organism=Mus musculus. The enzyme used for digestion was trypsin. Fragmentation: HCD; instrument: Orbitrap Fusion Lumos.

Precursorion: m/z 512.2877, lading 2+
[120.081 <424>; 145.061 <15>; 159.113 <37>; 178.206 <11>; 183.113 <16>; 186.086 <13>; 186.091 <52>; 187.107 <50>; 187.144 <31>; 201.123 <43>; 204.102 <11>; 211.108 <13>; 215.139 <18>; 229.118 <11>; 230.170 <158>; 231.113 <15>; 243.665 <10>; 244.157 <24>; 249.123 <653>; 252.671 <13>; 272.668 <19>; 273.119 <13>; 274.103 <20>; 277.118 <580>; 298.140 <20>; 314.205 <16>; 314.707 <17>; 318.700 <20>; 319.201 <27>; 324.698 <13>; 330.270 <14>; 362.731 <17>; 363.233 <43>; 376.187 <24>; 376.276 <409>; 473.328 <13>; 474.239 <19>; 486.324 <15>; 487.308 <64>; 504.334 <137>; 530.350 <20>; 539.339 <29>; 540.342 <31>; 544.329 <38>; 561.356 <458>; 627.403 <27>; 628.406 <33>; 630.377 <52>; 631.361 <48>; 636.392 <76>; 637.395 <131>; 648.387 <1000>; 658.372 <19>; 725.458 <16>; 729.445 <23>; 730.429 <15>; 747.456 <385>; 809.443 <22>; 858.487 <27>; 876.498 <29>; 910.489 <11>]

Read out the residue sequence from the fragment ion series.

The uncharged mass of the precursor at m/z 512.2877 (2+) is 1022.561 Da.

The y ions, taken from the C-terminus, build up from water plus a proton (19.018):
y1 376.276: +357.258 = K(+229.16)
y2 504.334: +128.058 = Q
y3 561.356: +57.022 = G
y4 648.387: +87.031 = S
y5 747.456: +99.069 = V
y6 876.498: +129.042 = E
Delta mass, final y ion to intact peptide (MH+): 147.07 = F

Beginning at a proton (1.007), read the b ions from the N-terminus:
b2 277.118: +276.111 = tentatively E + F, order unknown
b3 376.187: +99.069 = V

The peptide comes out as FEVSGQK[+229.1629], calculated mass 1022.560 Da.

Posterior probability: 0.99
Fragment ions: {"y1": 376.276, "y2": 504.334, "y3": 561.356, "y4": 648.387, "y4++": 324.698, "y5": 747.456, "y6": 876.498, "b2": 277.118, "b3": 376.187, "y2-H2O": 486.324, "y2-NH3": 487.308, "y3-NH3": 544.329, "y4-H2O": 630.377, "y4-NH3": 631.361, "y5-H2O": 729.445, "y5-NH3": 730.429, "y6-H2O": 858.487, "a2": 249.123, "internal SG": 145.061, "internal VS-CO": 159.113, "internal GQ": 186.086, "internal VS": 187.107, "internal EV-CO": 201.123, "internal EV-H2O": 211.108, "internal EV": 229.118, "internal SGQ": 273.119, "imm(F)": 120.081, "tag ion": 230.170}